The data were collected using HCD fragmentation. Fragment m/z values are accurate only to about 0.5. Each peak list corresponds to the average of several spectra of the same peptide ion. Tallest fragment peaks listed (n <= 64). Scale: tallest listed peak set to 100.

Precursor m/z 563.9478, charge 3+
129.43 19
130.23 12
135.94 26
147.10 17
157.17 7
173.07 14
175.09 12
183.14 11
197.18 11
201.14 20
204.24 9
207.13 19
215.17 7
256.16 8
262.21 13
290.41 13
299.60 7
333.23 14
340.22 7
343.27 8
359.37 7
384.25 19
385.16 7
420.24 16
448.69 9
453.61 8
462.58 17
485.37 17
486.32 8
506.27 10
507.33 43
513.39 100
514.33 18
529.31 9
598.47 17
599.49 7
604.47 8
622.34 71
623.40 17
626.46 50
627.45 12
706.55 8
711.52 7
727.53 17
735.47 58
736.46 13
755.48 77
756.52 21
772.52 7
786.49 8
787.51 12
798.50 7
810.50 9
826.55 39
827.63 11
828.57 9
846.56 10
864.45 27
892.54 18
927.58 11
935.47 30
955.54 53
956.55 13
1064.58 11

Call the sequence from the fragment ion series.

The precursor at m/z 563.9478 with charge 3+ has a neutral mass of 1688.822 Da.

Reading the y ions from the C-terminus, with water plus a proton (19.018) as the start:
y1 147.10: +128.08 = K/Q
y2 262.21: +115.11 = D
y3 333.23: +71.02 = A
y4 420.24: +87.01 = S
y5 507.33: +87.09 = S
y6 622.34: +115.01 = D
y7 735.47: +113.13 = L/I
y8 864.45: +128.98 = E
y9 935.47: +71.02 = A
y10 1064.58: +129.11 = E
Between the last y ion and the whole peptide (MH+): 625.25 = an unread stretch

b ladder (N-terminus first), start = proton (1.007):
b2 256.16: +255.15 = tentatively R + V, order unknown
b3 384.25: +128.09 = K/Q
b4 513.39: +129.14 = E
b5 626.46: +113.07 = L/I
b6 755.48: +129.02 = E
b7 826.55: +71.07 = A
b8 955.54: +128.99 = E

These steps get as far as [gap 255.15](K/Q)ELEAELDSSAD(K/Q), leaving the gaps open. I and L are not distinguished.

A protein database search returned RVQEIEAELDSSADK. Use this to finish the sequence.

- RV: calculated 255.170, observed 255.15
Calculated mass 1688.822 Da; observed 1688.822 Da.

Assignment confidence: very high, 99%
Ion assignments: 147.10 -> y1; 256.16 -> b2; 262.21 -> y2; 333.23 -> y3; 359.37 -> y7-H2O^2; 384.25 -> b3; 385.16 -> b3 M+1; 420.24 -> y4; 485.37 -> a4; 507.33 -> y5; 513.39 -> b4; 514.33 -> b4 M+1; 598.47 -> a5; 622.34 -> y6; 623.40 -> y6 M+1; 626.46 -> b5; 627.45 -> b5 M+1; 735.47 -> y7; 736.46 -> y7 M+1; 755.48 -> b6; 756.52 -> b6 M+1; 772.52 -> b14^2; 798.50 -> a7; 826.55 -> b7; 827.63 -> b7 M+1; 864.45 -> y8; 935.47 -> y9; 955.54 -> b8; 956.55 -> b8 M+1; 1064.58 -> y10